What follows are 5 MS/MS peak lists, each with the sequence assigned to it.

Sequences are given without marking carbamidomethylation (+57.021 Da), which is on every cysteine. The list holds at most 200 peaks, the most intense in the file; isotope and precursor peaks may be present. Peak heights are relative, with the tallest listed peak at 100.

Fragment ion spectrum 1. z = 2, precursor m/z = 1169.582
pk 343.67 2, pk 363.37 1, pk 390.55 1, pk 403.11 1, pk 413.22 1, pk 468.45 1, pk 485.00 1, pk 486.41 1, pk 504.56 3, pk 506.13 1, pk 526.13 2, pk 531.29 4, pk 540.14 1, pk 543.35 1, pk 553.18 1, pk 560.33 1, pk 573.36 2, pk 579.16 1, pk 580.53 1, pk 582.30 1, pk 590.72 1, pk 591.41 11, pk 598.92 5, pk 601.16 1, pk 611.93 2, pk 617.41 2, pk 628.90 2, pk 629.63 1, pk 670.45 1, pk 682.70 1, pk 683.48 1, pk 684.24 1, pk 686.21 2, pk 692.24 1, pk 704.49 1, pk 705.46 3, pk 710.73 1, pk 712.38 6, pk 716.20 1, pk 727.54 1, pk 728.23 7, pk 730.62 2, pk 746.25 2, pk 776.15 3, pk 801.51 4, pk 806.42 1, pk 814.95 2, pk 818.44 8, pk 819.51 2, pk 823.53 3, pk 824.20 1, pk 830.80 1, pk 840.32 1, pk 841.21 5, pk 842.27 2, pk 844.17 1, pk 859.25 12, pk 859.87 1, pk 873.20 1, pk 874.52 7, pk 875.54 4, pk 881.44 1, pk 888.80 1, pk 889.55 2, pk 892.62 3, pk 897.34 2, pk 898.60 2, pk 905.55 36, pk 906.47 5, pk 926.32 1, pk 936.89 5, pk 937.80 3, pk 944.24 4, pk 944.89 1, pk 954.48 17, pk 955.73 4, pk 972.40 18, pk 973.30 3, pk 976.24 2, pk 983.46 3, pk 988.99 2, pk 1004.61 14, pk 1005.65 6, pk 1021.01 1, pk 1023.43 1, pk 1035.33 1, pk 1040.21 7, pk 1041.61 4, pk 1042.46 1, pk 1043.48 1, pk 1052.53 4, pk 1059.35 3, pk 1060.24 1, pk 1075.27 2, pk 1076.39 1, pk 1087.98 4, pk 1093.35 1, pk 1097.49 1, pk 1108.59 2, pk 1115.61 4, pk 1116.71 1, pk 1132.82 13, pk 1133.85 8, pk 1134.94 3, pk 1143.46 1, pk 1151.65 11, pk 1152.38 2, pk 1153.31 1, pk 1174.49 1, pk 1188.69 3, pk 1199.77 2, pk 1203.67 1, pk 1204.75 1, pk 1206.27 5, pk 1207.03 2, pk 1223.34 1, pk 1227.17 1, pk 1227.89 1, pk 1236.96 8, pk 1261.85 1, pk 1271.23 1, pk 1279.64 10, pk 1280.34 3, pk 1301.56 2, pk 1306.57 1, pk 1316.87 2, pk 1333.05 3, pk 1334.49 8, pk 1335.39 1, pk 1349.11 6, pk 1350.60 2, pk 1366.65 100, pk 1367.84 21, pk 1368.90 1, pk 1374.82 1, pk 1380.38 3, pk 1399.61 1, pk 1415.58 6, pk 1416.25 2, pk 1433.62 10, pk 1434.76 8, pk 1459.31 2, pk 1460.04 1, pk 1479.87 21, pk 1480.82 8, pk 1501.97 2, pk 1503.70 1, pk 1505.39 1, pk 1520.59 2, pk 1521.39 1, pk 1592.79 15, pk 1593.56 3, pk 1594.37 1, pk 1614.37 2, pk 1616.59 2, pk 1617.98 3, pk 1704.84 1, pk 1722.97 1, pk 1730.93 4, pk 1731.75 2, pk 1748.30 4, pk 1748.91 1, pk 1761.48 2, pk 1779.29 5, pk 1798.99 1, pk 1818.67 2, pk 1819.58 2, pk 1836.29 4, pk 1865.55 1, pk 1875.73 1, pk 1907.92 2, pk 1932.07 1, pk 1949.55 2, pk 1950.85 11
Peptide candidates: {"EMLGEGELISFQVSNLSDELK": "99%"}
Ions assigned: 1366.65 [y12]; 905.55 [y8]; 1479.87 [y13]; 1367.84 [y12 13C]; 972.40 [b9]; 954.48 [b9-H2O or y17²⁺]; 1592.79 [y14]; 1004.61 [y9]; 1132.82 [y10]; 859.25 [b8]; 591.41 [y5]; 1433.62 [b13]; 1279.64 [y11]; 1133.85 [y10 13C]; 1434.76 [b13 13C]; 1334.49 [b12]; 818.44 [y7]; 1480.82 [y13 13C]; 728.23 [b7-H2O]; 1005.65 [y9 13C]; 1415.58 [b13-H2O]; 906.47 [y8 13C]; 1041.61 [b10-H2O]; 801.51 [y7-NH3]; 1730.93 [b16-NH3]; 1115.61 [y10-NH3]; 1188.69 [b11-H2O]; 973.30 [b9 13C]; 1059.35 [b10]; 1907.92 [y17]; 573.36 [y5-H2O]; 746.25 [b7]; 819.51 [y7 13C]; 1731.75 [b16-NH3 13C]; 1116.71 [y10-NH3 13C]; 1042.46 [b10-H2O 13C]; 1335.39 [b12 13C]; 1060.24 [b10 13C]

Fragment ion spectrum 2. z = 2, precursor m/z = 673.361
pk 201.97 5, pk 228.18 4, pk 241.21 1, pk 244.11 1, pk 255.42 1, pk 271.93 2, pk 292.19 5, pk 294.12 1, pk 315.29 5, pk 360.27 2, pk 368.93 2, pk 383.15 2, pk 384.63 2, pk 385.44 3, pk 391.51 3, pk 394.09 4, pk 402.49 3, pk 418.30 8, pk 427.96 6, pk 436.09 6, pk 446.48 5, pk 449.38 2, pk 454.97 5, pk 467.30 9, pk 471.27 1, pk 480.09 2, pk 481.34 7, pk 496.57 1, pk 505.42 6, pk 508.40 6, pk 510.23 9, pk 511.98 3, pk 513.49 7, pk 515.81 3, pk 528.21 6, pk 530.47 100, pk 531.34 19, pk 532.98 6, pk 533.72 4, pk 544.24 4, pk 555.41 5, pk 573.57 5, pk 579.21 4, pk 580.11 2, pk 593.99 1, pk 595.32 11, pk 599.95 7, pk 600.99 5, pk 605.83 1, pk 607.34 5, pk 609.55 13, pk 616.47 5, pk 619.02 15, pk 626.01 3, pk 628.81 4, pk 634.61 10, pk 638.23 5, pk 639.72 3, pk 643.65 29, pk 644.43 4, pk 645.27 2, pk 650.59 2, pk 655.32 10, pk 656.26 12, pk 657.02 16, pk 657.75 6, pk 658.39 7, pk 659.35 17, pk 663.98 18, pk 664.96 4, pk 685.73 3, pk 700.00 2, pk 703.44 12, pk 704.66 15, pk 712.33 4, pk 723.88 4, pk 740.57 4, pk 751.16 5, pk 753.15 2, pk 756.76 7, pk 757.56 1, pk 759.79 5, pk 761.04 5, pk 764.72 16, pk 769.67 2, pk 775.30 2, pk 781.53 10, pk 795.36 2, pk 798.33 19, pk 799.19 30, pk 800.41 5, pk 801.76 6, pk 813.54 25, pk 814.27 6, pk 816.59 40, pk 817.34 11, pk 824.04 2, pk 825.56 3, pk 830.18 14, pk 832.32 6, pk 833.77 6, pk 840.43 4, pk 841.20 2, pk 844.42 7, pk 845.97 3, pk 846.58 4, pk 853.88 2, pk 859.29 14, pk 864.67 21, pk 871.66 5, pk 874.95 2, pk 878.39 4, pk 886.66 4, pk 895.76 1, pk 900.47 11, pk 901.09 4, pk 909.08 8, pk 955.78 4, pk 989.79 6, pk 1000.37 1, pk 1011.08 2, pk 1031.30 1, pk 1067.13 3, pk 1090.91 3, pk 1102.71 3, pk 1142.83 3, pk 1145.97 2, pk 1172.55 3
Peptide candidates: {"SLNMSGLIPTQGK": "99%"}
Ions assigned: 530.47 [y5]; 816.59 [b8]; 643.65 [y6]; 813.54 [y8]; 531.34 [y5 13C]; 703.44 [b7]; 900.47 [y9]; 418.30 [a4]; 505.42 [a5]; 1142.83 [b11]

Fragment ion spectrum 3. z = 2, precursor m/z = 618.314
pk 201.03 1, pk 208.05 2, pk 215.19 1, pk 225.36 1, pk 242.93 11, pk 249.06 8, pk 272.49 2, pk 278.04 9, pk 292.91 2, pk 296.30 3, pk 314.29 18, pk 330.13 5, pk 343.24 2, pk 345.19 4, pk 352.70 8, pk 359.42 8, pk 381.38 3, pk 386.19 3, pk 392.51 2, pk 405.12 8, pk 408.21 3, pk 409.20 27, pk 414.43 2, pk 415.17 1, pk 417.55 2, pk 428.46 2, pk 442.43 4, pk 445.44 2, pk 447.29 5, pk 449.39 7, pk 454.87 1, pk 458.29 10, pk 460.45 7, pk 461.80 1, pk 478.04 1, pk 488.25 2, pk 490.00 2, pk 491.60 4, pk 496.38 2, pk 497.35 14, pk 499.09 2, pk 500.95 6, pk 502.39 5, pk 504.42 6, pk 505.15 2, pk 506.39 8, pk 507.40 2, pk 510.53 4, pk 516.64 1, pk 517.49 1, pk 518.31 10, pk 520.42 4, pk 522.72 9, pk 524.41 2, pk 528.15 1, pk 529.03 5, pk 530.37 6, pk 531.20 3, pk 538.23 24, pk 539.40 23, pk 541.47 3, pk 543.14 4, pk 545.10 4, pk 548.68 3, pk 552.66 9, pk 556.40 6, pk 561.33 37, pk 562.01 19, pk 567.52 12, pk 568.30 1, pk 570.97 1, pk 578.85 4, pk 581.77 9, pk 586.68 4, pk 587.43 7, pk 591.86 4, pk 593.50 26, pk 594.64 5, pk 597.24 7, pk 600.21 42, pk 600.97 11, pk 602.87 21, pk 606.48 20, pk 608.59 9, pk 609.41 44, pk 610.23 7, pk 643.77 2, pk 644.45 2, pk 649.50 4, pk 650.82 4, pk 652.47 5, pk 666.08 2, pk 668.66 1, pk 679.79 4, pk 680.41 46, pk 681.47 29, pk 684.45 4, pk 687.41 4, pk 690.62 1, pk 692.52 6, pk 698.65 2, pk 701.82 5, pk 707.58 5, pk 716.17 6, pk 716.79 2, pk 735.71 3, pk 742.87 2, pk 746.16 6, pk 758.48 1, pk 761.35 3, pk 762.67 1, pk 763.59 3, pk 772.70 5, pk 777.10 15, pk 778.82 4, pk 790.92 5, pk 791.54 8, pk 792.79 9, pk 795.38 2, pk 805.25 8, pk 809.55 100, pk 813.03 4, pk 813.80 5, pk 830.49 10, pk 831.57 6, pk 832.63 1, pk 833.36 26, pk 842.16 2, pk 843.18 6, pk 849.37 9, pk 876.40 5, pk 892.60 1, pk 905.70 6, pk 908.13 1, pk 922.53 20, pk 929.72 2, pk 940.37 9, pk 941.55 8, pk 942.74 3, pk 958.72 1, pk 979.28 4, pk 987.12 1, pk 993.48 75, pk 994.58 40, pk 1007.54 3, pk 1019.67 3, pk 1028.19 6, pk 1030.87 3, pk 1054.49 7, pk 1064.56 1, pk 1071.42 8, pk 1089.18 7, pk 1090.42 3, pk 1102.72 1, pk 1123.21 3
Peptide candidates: {"EIALESSEVMK": "99%"}
Ions assigned: 809.55 [y7]; 993.48 [y9]; 680.41 [y6]; 609.41 [prec-H2O²⁺]; 994.58 [y9 13C]; 409.20 [b4-H2O]; 593.50 [y5]; 538.23 [b5-H2O]; 922.53 [y8]; 314.29 [b3]; 497.35 [y9²⁺]; 278.04 [y2]; 359.42 [y3-H2O]; 506.39 [y4]; 556.40 [b5]; 594.64 [y5 13C]; 296.30 [b3-H2O]; 507.40 [y4 13C]

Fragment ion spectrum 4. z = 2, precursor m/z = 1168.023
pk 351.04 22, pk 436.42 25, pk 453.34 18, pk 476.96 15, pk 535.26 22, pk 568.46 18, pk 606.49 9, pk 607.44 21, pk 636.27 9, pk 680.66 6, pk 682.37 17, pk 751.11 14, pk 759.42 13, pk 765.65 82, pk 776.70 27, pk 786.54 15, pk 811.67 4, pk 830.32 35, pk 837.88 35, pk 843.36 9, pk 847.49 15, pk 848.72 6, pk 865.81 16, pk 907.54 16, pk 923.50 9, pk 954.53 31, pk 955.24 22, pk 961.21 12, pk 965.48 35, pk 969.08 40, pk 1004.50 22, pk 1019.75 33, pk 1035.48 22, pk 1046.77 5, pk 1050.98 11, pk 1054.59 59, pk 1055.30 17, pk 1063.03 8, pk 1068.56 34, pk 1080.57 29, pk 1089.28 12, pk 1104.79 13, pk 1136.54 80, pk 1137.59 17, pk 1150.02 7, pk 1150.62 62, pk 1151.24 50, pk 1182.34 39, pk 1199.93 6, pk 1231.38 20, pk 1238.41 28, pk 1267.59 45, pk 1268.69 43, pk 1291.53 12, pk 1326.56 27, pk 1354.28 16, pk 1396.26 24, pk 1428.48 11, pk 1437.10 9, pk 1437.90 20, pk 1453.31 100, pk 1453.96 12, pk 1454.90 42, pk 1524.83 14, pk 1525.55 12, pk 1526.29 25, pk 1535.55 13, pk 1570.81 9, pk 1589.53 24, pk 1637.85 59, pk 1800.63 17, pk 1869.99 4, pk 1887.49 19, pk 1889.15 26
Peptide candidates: {"NIGENGLLAGEMGNAEDDSTEAK": "99%"}
Ions assigned: 1136.54 [y11]; 1054.59 [y21²⁺]; 1637.85 [y16]; 1267.59 [y12]; 1268.69 [y12 13C]; 965.48 [y9]; 1068.56 [b11]; 535.26 [y5]; 1137.59 [y11 13C]; 1570.81 [b16]; 811.67 [b8]; 1869.99 [b19-H2O]

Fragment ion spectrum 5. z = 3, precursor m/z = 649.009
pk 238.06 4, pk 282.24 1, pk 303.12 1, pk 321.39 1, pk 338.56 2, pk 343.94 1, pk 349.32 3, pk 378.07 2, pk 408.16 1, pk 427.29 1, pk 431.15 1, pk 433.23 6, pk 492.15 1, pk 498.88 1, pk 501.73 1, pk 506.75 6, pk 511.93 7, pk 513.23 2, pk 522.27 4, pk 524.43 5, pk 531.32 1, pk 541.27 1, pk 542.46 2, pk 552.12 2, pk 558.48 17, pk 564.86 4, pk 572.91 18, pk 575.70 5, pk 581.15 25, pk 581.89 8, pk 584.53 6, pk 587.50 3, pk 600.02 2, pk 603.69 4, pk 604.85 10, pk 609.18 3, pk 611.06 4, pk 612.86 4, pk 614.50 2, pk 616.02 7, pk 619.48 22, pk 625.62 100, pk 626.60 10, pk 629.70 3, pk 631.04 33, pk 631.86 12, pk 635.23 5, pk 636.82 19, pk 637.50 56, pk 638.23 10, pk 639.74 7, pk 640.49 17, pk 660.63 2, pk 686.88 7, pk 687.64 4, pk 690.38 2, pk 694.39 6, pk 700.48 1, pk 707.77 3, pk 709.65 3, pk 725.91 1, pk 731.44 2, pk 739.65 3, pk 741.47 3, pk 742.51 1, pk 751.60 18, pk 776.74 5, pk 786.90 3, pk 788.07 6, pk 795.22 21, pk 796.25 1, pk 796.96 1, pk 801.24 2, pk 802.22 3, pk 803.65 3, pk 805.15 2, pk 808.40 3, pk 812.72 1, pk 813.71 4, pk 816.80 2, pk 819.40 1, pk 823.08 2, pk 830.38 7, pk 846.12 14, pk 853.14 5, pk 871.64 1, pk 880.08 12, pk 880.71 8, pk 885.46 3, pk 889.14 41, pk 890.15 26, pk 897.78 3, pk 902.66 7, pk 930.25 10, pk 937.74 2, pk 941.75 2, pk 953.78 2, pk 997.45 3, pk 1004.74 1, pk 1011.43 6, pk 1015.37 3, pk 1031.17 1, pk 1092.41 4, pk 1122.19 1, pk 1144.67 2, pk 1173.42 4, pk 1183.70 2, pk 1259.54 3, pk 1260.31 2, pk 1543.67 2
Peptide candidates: {"APSTSEISEIEDKGALGIK": "99%"}
Ions assigned: 625.62 [y18³⁺]; 889.14 [y17²⁺]; 619.48 [y18-H2O³⁺]; 795.22 [y15²⁺]; 751.60 [y14²⁺]; 572.91 [b11²⁺]; 558.48 [y6]; 880.08 [y17-H2O²⁺]; 930.25 [y9]; 686.88 [y13²⁺]; 694.39 [b13²⁺]; 238.06 [b3-H2O]; 522.27 [y10²⁺]; 997.45 [b10-H2O]; 1015.37 [b10]

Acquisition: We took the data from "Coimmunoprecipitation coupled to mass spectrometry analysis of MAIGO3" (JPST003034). Derived from Arabidopsis thaliana. Cleavage enzyme: trypsin. Measurements were performed with LTQ Orbitrap as the instrument. Fragment masses are of low resolution, good to about 0.5 m/z.